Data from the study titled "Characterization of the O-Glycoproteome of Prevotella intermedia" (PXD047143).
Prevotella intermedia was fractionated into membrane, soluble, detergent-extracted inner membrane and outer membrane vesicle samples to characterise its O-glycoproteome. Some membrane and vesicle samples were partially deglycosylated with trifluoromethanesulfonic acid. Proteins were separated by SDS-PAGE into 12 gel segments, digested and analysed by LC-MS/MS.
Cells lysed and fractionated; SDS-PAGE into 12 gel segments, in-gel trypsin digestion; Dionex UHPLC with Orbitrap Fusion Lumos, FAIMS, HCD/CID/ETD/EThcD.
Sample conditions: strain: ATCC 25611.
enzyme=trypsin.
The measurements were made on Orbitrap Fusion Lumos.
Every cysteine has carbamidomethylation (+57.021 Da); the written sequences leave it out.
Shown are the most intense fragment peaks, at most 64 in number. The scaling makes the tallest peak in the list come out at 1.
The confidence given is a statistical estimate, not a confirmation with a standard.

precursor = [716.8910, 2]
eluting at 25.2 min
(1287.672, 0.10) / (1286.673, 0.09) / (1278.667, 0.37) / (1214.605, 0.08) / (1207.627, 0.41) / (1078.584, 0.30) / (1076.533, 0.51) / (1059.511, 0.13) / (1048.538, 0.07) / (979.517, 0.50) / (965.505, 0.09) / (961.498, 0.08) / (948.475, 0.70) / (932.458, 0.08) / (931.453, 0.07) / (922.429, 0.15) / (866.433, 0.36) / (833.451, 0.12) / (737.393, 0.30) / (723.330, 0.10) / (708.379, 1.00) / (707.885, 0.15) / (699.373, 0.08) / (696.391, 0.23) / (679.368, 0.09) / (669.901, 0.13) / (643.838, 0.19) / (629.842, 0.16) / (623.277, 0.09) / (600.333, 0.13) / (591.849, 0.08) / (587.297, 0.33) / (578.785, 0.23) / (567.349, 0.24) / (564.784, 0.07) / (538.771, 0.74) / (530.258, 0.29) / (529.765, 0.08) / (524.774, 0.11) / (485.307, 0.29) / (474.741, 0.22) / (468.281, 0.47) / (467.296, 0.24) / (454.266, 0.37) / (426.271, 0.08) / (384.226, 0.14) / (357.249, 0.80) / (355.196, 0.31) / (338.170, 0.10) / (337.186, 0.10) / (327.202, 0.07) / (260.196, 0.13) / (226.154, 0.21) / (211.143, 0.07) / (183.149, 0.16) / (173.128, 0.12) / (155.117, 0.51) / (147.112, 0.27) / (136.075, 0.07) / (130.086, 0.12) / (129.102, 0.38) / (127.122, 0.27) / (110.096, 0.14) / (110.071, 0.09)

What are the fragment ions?
147.112: y1; 260.196: y2; 357.249: y3; 485.307: y4; 600.333: y5; 737.393: y6; 866.433: y7; 979.517: y8; 1078.584: y9; 1207.627: y10; 1278.667: y11; 155.117: b1; 226.154: b2; 355.196: b3; 454.266: b4; 567.349: b5; 696.391: b6; 833.451: b7; 948.475: b8; 474.741: b8^2+; 1076.533: b9; 538.771: b9^2+; 587.297: b10^2+; 1286.673: b11; 643.838: b11^2+; 129.102: y1-H2O; 130.086: y1-NH3; 467.296: y4-H2O; 468.281: y4-NH3; 961.498: y8-H2O; 337.186: b3-H2O; 338.170: b3-NH3; 679.368: b6-NH3; 931.453: b8-NH3; 1059.511: b9-NH3; 529.765: b9-H2O^2+; 530.258: b9-NH3^2+; 578.785: b10-NH3^2+; 127.122: a1; 327.202: a3; 426.271: a4; 1048.538: a9; 707.885: p-H2O^2+; 708.379: p-NH3^2+; 183.149: internal-PI-CO; 211.143: internal-PI; 110.071: imm. H; 932.458: b8-NH3 isotope; 1287.672: b11 isotope

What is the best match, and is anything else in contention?
[+26.0157]-KAEVIEHDQPIK
Assignment confidence: probable, 90%